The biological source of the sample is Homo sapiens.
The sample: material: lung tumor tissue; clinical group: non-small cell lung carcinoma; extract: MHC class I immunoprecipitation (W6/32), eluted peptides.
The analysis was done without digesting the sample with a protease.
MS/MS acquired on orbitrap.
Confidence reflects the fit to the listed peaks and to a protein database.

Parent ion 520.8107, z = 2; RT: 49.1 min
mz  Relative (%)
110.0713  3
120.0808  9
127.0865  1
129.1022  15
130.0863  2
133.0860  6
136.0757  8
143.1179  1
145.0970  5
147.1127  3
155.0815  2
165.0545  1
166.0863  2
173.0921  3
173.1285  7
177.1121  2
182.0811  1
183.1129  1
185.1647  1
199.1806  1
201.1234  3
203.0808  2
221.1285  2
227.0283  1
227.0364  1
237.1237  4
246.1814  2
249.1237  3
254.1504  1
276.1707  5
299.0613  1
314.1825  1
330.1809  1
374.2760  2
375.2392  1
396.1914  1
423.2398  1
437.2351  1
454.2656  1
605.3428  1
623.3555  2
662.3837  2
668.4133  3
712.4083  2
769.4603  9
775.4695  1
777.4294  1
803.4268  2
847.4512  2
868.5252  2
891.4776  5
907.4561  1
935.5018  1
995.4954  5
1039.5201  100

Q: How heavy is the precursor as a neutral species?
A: (m/z − 1.00728) × 2 = 1039.607 Da.

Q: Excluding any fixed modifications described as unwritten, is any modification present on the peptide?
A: No, there is none to report.

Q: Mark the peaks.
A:
mz,ion
147.1127,y1
246.1814,y2
374.2760,y3
668.4133,y5
769.4603,y6
868.5252,y7
173.0921,b2
129.1022,y1-H2O
130.0863,y1-NH3
155.0815,b2-H2O
254.1504,b3-H2O
777.4294,b7-H2O
145.0970,a2
120.0808,Imm-F

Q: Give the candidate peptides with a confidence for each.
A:
  ATVTFFKVK: 0.99